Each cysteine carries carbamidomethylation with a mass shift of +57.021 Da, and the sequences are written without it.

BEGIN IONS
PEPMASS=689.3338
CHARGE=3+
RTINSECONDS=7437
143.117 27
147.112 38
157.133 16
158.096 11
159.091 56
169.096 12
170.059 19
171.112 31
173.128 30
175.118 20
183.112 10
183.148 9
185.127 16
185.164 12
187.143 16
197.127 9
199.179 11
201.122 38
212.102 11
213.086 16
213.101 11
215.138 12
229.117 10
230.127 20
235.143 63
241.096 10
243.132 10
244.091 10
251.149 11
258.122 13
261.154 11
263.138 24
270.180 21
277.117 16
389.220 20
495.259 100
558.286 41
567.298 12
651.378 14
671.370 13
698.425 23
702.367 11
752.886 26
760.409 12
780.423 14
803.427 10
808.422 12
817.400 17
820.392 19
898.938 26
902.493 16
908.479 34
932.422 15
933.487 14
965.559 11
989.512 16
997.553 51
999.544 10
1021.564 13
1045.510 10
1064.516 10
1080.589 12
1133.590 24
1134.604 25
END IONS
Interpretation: WAGDFELNPDLHLPAENK [90%]
Theoretical neutral mass: 2064.9905 Da
Precursor error: -5.3 ppm
Intensity explained: 19%
Protein: Nardilysin b (N-arginine dibasic convertase) (NRDC, A0A671VPY5)
Location: 586-603
Stretches of unproven order: W1-A2, G3-N8, P9-L11, P14-E16
Annotated peaks: 147.112: y1; 159.091: W immonium; 230.127: a2; 258.122: b2; 261.154: y2; 558.286: y5; 567.298: y10++; 671.370: y6; 808.422: y7; 1133.590: y10

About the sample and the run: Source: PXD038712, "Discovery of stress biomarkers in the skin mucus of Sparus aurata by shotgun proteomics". The sample was taken from Sparus aurata. The sample: material: skin mucus; treatment: hypoxia. enzyme=trypsin. Instrument: Q Exactive.